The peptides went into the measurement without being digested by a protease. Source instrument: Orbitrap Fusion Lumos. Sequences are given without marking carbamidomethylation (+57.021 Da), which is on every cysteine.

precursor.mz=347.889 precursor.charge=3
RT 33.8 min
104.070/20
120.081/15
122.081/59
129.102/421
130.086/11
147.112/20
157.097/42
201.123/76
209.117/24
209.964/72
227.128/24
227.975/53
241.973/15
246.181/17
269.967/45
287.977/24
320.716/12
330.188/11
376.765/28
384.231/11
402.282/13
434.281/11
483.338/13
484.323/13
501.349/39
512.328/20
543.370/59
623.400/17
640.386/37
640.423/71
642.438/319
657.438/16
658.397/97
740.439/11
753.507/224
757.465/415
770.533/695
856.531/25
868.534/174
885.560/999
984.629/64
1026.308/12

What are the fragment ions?
y1 +K (147.112); y2 +V (246.181); y3 +R (402.282); y4 +V (501.349); y6 +IR (770.533); y7 +D (885.560); y8 +V (984.629); b2 +GV (157.097); y1-NH3 (130.086); y4-H2O (483.338); y4-NH3 (484.323); y5-NH3 (640.423); y5-NH3^2 (320.716); y6-NH3 (753.507); y7-NH3 (868.534); y7-H2O^2 (434.281); a2 (129.102)

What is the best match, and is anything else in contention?
GVDIRVRVK 99%

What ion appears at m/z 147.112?
Identity of m/z 147.112: y1 - the last residue (K), charge 1+.